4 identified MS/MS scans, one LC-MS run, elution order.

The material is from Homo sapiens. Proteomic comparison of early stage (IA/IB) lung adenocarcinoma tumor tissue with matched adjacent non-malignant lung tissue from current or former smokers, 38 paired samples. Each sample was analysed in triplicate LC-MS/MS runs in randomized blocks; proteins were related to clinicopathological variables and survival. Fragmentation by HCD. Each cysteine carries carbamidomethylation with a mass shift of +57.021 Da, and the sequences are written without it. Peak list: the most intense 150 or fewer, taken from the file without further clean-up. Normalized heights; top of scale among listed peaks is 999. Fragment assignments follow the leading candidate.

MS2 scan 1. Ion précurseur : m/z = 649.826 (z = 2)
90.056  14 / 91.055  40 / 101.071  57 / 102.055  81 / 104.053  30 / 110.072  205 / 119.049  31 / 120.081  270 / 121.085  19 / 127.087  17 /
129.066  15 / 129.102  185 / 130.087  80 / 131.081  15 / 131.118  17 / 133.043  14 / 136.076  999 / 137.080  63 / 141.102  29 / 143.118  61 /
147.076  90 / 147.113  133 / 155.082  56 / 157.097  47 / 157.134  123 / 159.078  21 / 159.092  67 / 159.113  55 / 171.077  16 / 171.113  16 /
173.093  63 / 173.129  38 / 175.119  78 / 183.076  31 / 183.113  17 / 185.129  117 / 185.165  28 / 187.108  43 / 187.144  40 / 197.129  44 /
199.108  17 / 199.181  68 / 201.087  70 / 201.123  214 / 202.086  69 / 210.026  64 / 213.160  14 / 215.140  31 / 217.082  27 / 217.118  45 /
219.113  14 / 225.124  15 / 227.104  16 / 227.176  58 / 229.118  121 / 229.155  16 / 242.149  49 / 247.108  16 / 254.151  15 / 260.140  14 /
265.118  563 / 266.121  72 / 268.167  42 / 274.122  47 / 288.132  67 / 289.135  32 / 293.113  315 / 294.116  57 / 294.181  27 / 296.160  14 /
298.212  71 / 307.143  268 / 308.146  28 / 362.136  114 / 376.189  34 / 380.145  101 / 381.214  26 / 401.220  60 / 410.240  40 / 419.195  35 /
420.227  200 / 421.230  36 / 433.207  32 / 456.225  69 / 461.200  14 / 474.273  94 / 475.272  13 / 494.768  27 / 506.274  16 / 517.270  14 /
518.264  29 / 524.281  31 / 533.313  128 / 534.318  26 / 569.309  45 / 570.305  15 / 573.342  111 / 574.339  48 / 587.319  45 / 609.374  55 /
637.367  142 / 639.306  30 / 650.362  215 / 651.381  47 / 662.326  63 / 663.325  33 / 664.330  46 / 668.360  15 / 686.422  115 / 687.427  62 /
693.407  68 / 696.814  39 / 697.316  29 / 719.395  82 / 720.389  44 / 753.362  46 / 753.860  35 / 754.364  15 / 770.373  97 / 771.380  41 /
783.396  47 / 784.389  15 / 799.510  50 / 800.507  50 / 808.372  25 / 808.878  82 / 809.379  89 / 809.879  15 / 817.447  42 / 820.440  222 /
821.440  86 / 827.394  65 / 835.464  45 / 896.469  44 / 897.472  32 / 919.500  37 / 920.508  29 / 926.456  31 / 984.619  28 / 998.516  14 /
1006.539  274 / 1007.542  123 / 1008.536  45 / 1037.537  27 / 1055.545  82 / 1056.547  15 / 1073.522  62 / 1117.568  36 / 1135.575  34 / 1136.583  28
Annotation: Imm-E 102.06, y1-18 129.10, y1-17 130.09, Imm-C(cam) 133.04, Imm-Y 136.08, Imm-Y isotope 137.08, y1 147.11, Imm-W 159.09, int. SV-28 159.11, int. VT-28 173.13, int. VT-18 183.11, int. SV 187.11, int. II-28 199.18, int. VT 201.12, int. ES 217.08, int. II 227.18, int. TW-28 260.14, a2 265.12, a2 isotope 266.12, int. IC 274.12, int. TW 288.13, y2-18 289.14, b2 293.11, b2 isotope 294.12, y2 307.14, y2 isotope 308.15, b3-18 362.14, b3 380.15, int. TWI 401.22, y3 420.23, y3 isotope 421.23, b4-18 461.20, y8-18^2 494.77, y4 533.31, y4 isotope 534.32, y5 719.40, y6 820.44, y6 isotope 821.44, y7 919.50, y7 isotope 920.51, y8 1006.54, y8 isotope 1007.54, y8 2nd isotope 1008.54, y9-18 1117.57, y9 1135.58, y9 isotope 1136.58
Ranking:
* YESVTWIICK | firm, 99%
Modified residues: only the fixed ones
Protein's organism: Homo sapiens
Residues whose order the peaks leave open: none

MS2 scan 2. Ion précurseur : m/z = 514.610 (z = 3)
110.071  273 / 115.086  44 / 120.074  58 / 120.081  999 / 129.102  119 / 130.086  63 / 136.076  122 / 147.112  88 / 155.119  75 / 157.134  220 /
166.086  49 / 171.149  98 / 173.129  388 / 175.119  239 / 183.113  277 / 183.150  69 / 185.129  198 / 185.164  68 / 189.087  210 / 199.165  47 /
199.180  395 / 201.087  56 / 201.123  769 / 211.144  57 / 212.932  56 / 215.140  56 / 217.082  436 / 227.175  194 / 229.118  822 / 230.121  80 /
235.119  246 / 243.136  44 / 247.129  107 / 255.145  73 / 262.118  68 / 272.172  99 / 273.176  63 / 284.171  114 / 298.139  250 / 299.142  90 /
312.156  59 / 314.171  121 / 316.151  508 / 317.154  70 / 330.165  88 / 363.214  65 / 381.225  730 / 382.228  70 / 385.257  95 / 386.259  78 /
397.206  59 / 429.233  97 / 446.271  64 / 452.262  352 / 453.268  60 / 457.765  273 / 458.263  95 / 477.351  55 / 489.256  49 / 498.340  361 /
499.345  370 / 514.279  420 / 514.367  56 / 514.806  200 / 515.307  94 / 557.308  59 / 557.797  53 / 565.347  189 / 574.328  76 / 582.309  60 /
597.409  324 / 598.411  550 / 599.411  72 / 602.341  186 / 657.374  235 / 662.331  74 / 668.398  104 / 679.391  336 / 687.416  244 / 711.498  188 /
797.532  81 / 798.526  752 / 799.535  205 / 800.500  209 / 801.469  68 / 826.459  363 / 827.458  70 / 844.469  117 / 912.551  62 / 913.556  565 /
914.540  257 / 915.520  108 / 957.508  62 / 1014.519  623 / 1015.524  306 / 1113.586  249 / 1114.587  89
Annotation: Imm-H 110.07, Imm-F 120.08, y1-18 129.10, y1-17 130.09, y1 147.11, a2 173.13, b2-18 183.11, b2 201.12, y2 284.17, int. SEV-18 298.14, int. SEV-18 isotope 299.14, b3-18 312.16, int. SEV 316.15, int. SEV isotope 317.15, b3 330.17, y3-18 363.21, y3 381.23, y3 isotope 382.23, b4 429.23, y4 452.26, y4 isotope 453.27, y5 565.35, y6 679.39, y7 826.46, y7 isotope 827.46, y8 957.51, y9 1014.52, y9 isotope 1015.52, y10 1113.59, y10 isotope 1114.59
Ranking:
* LSEVVGMFNIAPHK | firm, 99%
Modified residues: none
Protein's organism: Homo sapiens
Residues whose order the peaks leave open: L1-S2

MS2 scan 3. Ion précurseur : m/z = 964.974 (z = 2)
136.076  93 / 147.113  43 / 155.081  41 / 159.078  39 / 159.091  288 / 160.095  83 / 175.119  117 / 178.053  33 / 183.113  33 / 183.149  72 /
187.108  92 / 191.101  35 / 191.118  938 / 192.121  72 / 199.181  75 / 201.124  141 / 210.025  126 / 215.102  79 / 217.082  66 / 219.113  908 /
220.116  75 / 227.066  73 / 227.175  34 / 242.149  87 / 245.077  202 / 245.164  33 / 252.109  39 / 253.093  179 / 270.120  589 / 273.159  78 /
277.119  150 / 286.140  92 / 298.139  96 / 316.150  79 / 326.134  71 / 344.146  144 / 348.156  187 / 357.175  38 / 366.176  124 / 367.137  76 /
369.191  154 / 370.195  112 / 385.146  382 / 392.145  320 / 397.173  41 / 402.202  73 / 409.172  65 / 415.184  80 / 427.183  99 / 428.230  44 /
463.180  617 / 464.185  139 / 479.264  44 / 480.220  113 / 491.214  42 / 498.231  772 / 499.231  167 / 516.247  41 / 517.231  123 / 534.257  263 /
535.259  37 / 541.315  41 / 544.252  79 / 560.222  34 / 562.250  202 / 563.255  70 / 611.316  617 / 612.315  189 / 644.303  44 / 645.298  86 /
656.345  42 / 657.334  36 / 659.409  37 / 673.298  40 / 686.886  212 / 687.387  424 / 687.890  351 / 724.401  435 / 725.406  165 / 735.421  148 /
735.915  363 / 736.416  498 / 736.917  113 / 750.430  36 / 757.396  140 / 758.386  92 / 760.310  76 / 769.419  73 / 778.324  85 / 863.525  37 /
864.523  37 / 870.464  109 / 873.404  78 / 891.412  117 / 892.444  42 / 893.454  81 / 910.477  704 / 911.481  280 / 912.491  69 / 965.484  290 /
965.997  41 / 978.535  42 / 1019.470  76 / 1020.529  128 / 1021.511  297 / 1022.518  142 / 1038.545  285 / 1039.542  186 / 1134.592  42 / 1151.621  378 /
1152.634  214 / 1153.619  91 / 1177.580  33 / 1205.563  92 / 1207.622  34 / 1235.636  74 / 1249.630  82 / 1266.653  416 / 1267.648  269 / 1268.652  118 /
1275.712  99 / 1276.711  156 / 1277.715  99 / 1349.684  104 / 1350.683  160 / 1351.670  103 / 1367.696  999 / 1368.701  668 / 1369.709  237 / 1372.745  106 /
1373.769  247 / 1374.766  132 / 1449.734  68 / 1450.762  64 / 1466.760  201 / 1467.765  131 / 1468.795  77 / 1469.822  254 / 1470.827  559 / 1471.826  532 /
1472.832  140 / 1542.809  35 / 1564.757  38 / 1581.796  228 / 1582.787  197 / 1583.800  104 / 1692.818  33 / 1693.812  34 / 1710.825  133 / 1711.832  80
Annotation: Imm-W 159.09, Imm-W isotope 160.10, int. VT-18 183.11, int. N[Deamidated]V-28 187.11, a2 191.12, a2 isotope 192.12, int. LI-28 199.18, int. VT 201.12, int. N[Deamidated]V 215.10, int. TD 217.08, b2 219.11, b2 isotope 220.12, int. EN[Deamidated]-18 227.07, int. LI 227.18, int. LQ 242.15, int. EN[Deamidated] 245.08, y2-18 252.11, y2-17 253.09, y2 270.12, int. FE 277.12, int. N[Deamidated]VT-18 298.14, int. N[Deamidated]VT 316.15, int. EN[Deamidated]V-18 326.13, int. EN[Deamidated]V 344.15, b3 348.16, int. DLQ 357.18, int. LDH 366.18, y3-18 367.14, y3 385.15, int. FEN[Deamidated] 392.15, int. LQW 428.23, b4 463.18, b4 isotope 464.19, int. ILDH 479.26, y4-18 480.22, int. FEN[Deamidated]V 491.21, y4 498.23, y4 isotope 499.23, a5 534.26, a5 isotope 535.26, int. LQWL 541.32, b5 562.25, b5 isotope 563.26, y5 611.32, y5 isotope 612.32, b6-18 645.30, y6 724.40, y6 isotope 725.41, b7-18 760.31, b7 778.32, b8-18 873.40, b8 891.41, y7-17 893.45, y7 910.48, y7 isotope 911.48, y7 2nd isotope 912.49, b9 1019.47, y8-18 1020.53, y8-17 1021.51, y8-17 isotope 1022.52, y8 1038.55, y8 isotope 1039.54, y9-17 1134.59, y9 1151.62, y9 isotope 1152.63, b10 1205.56, y10-17 1249.63, y10 1266.65, y10 isotope 1267.65, y10 2nd isotope 1268.65, y11-18 1349.68, y11-17 1350.68, y11 1367.70, y11 isotope 1368.70, y11 2nd isotope 1369.71, y12-17 1449.73, y12 1466.76, y12 isotope 1467.77, y13-17 1564.76, y13 1581.80, y13 isotope 1582.79, y13 2nd isotope 1583.80, y14-18 1692.82, y14-18 isotope 1693.81, y14 1710.83, y14 isotope 1711.83
Ranking:
* AFEN[Deamidated]VTDLQWLILDHN | firm, 99%
Modified residues: deamidation on N4
Protein's organism: Homo sapiens
Residues whose order the peaks leave open: A1-F2, H15-N16

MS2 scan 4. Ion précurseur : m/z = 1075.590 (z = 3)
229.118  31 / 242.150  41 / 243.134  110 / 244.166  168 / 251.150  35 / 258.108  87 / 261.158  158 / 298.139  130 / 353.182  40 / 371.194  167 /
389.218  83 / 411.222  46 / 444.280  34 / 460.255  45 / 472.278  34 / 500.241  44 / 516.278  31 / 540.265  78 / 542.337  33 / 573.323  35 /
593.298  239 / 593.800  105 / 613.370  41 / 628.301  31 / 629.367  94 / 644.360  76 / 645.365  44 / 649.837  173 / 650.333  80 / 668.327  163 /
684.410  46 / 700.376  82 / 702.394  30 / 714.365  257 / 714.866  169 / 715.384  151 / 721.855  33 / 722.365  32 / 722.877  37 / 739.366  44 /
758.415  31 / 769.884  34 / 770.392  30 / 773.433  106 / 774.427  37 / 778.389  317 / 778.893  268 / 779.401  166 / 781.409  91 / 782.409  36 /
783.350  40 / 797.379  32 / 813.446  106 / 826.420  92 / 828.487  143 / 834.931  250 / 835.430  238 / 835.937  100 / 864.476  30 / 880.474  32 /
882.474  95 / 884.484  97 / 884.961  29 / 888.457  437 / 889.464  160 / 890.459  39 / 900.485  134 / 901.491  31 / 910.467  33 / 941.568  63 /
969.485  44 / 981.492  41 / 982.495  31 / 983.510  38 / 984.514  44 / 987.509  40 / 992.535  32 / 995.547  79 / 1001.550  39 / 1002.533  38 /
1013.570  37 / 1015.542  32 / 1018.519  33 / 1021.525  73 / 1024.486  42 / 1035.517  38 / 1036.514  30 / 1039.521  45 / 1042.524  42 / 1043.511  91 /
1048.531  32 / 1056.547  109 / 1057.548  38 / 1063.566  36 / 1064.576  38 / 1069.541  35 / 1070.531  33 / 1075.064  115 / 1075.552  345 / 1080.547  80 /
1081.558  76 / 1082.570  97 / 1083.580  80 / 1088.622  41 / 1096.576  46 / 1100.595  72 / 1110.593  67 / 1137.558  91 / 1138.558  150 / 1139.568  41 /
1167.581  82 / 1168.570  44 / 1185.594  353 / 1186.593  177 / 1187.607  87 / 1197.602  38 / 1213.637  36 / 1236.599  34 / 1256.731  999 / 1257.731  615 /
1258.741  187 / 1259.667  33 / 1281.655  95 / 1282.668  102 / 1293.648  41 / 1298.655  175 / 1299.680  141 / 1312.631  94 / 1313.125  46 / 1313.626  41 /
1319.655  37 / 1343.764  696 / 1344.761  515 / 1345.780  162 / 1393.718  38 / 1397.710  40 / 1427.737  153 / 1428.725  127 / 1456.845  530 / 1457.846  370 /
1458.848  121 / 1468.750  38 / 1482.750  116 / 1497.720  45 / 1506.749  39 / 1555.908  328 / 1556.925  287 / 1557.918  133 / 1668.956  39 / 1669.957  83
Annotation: int. QI 242.15, int. EL 243.13, y2 244.17, int. EQ 258.11, b2 261.16, int. PAE 298.14, int. LEQ-18 353.18, int. LEQ 371.19, b3 389.22, int. PAEL 411.22, y4 444.28, b4 460.26, int. PAELE 540.27, int. PAFIL 542.34, y5 573.32, b11^2 593.30, b11^2 isotope 593.80, int. PAFILA 613.37, y6 644.36, y6 isotope 645.37, b12^2 649.84, int. PAELEQ 668.33, b6 702.39, b13^2 714.37, b13^2 isotope 714.87, y7 715.38, b14-17^2 769.88, b14-17^2 isotope 770.39, b7 773.43, b14^2 778.39, b14^2 isotope 778.89, b14^2 2nd isotope 779.40, b15-17^2 826.42, y8 828.49, b15^2 834.93, b15^2 isotope 835.43, b15^2 2nd isotope 835.94, b16^2 884.48, b8 888.46, b8 isotope 889.46, y9 941.57, b18^2 984.51, b10-17 1039.52, b10 1056.55, b10 isotope 1057.55, y10 1088.62, b11-18 1167.58, b11-17 1168.57, b11 1185.59, b11 isotope 1186.59, b11 2nd isotope 1187.61, y12 1256.73, y12 isotope 1257.73, y12 2nd isotope 1258.74, b12-17 1281.66, b12-17 isotope 1282.67, b12 1298.66, y13 1343.76, y13 isotope 1344.76, b13 1427.74, y14 1456.85, y14 isotope 1457.85, y14 2nd isotope 1458.85, y15 1555.91, y15 isotope 1556.93, y15 2nd isotope 1557.92
Ranking:
* IFQAKNADPAELEQIVLSPAFILAAESLPK via the M+1 peak | good, 90%
Modified residues: none
Protein's organism: Homo sapiens
Residues whose order the peaks leave open: I1-F2, K5-N6, P9-A10, P19-A20, S27-L28, P29-K30